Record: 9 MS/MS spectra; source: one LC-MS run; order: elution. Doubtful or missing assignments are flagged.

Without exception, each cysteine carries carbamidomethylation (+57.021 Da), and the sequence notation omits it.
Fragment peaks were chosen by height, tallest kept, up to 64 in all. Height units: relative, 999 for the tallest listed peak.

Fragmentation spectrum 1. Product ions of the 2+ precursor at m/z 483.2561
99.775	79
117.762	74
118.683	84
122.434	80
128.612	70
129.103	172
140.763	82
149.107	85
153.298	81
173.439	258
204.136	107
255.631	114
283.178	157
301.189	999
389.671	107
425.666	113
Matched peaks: 204.136 = y2 | 301.189 = y3 | 129.103 = y1-18 | 283.178 = y3-18
First choice: GDPGPAGLPGK
How sure: low, 60%
Precursor neutral mass: 964.498 Da

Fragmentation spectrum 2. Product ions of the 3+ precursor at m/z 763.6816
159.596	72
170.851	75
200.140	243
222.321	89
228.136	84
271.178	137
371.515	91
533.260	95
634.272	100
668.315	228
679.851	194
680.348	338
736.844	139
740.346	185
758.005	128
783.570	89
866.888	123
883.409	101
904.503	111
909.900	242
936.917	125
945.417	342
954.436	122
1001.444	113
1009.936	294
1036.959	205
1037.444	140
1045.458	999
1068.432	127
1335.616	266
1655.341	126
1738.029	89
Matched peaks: 533.260 = y4 | 1335.616 = y11 | 668.315 = y11(2+) | 736.844 = y12(2+) | 909.900 = y16(2+) | 945.417 = y17(2+) | 1009.936 = y18(2+) | 1045.458 = y19(2+) | 200.140 = b2 | 271.178 = b3 | 954.436 = b10 | 758.005 = precursor-17(3+)
First choice: AKAEASSGDHPTDTEMKEEQK
How sure: high, 90%
Explained intensity: 56%
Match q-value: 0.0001
Precursor neutral mass: 2288.023 Da

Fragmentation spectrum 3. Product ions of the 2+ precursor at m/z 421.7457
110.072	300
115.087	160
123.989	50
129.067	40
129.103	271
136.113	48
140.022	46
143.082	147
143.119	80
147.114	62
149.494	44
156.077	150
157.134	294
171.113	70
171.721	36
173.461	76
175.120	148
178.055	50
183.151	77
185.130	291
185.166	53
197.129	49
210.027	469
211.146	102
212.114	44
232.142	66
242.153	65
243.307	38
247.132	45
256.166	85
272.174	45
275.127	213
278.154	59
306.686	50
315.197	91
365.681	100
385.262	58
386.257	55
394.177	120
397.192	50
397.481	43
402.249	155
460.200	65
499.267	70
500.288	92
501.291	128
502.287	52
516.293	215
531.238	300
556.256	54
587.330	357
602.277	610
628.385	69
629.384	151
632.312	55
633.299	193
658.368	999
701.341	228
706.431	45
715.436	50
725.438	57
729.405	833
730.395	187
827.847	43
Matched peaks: 175.120 = y1 | 232.142 = y2 | 402.249 = y4 | 516.293 = y5 | 587.330 = y6 | 658.368 = y7 | 729.405 = y8 | 185.130 = b2 | 256.166 = b3 | 499.267 = y5-17 | 157.134 = a2
First choice: IAAANGIGR
How sure: very high, 99%
Explained intensity: 38%
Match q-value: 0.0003
Precursor neutral mass: 841.477 Da

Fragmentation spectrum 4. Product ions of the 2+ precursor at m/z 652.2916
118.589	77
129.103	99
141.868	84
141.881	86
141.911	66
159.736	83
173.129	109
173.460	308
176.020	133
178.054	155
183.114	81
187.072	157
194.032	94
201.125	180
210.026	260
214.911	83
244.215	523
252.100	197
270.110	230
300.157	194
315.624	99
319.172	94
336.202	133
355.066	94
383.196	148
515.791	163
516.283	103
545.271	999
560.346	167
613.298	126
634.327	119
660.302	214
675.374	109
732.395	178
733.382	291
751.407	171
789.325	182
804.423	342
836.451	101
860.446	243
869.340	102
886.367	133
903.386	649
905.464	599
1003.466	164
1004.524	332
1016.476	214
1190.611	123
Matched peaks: 319.172 = y3 | 545.271 = y5 | 660.302 = y6 | 789.325 = y7 | 903.386 = y8 | 1016.476 = y9 | 886.367 = y8-17 | 270.110 = b3-18 | 383.196 = b4-18
First choice: (+42.01)-ASSLNEDPEGSR
How sure: very high, 99%
Explained intensity: 30%
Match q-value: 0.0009
Precursor neutral mass: 1302.569 Da

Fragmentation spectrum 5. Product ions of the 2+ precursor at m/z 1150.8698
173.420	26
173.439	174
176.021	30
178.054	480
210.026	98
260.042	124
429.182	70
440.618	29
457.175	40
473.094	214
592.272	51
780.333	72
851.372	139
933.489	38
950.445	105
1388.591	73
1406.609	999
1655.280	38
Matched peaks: no assignments
First choice: unassigned
Precursor neutral mass: 2299.725 Da

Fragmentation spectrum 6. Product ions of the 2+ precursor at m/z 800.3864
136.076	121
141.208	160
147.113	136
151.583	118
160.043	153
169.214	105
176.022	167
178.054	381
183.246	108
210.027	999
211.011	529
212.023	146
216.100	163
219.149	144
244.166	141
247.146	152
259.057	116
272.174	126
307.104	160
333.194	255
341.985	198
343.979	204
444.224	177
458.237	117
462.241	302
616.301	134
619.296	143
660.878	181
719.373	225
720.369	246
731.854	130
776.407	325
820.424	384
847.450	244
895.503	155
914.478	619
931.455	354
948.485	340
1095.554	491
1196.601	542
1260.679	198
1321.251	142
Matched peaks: 147.113 = y1 | 333.194 = y2 | 462.241 = y3 | 719.373 = y6 | 820.424 = y7 | 948.485 = y8 | 1095.554 = y9 | 1196.601 = y10 | 444.224 = y3-18 | 931.455 = y8-17
First choice: TSSQTFQTGTVEWK
How sure: very high, 99%
Explained intensity: 31%
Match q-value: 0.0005
Precursor neutral mass: 1598.758 Da

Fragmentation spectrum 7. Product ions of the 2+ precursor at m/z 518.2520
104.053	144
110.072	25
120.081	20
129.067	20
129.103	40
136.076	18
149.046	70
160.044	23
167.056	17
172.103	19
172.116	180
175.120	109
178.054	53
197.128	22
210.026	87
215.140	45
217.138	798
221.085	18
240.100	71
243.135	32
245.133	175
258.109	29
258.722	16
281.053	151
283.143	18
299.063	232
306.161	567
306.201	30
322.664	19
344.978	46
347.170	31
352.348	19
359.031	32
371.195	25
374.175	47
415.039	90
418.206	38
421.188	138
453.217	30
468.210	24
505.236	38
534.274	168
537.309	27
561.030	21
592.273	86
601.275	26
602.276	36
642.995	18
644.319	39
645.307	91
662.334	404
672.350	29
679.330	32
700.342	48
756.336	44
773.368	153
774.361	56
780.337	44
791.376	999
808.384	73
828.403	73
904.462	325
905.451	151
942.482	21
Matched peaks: 175.120 = y1 | 306.161 = y2 | 421.188 = y3 | 534.274 = y4 | 662.334 = y5 | 791.376 = y6 | 904.462 = y7 | 245.133 = b2 | 374.175 = b3 | 644.319 = y5-18 | 645.307 = y5-17 | 322.664 = y5-18(2+) | 773.368 = y6-18 | 217.138 = a2 | 215.140 = int LE-28 | 240.100 = int EQ-18 | 243.135 = int LE | 258.109 = int EQ | 371.195 = int LEQ | 104.053 = immonium M
First choice: MLEQLDMR
How sure: very high, 99%
Explained intensity: 67%
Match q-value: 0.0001
Precursor neutral mass: 1034.489 Da

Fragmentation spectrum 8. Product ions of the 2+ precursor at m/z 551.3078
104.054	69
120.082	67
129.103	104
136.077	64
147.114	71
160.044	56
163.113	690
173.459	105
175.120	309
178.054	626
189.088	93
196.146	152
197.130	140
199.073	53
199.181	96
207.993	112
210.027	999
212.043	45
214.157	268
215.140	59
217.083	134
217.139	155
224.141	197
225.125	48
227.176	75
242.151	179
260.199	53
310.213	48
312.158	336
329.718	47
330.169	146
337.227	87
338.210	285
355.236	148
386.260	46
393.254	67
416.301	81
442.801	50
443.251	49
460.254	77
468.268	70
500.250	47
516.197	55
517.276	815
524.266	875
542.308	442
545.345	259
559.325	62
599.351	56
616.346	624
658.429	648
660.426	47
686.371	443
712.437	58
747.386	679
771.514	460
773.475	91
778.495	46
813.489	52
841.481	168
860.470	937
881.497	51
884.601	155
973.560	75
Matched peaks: 175.120 = y1 | 460.254 = y4 | 517.276 = y5 | 616.346 = y6 | 747.386 = y7 | 860.470 = y8 | 973.560 = y9 | 242.151 = b2 | 355.236 = b3 | 500.250 = y5-17 | 224.141 = b2-18 | 225.125 = b2-17 | 337.227 = b3-18 | 338.210 = b3-17 | 468.268 = b4-18 | 214.157 = a2 | 542.308 = precursor-18(2+) | 104.054 = immonium M
First choice: QLLMVGGLDR
How sure: very high, 99%
Explained intensity: 39%
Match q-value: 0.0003
Precursor neutral mass: 1100.601 Da

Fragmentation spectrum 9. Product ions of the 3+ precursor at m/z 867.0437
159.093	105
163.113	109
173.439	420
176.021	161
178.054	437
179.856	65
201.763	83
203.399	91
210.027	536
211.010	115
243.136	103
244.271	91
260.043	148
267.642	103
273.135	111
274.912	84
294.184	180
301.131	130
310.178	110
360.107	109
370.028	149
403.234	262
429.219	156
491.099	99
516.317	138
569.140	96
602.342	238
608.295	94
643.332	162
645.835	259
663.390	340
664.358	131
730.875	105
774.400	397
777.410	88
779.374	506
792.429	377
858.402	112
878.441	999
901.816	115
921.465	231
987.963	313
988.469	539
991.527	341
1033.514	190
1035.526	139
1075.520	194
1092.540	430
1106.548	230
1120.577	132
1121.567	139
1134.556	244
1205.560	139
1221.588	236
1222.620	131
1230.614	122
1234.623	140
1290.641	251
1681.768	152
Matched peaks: no assignments
First choice: no peptide assigned
Precursor neutral mass: 2598.109 Da

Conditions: Species of origin: Homo sapiens. Recorded for this sample: strain: Huh7.5; material: hepatoma cells; treatment: transfected with eYFP-ATZ; extract: GFP-Trap pull-down of eYFP-ATZ. For digestion, trypsin was used. Acquired with HCD fragmentation.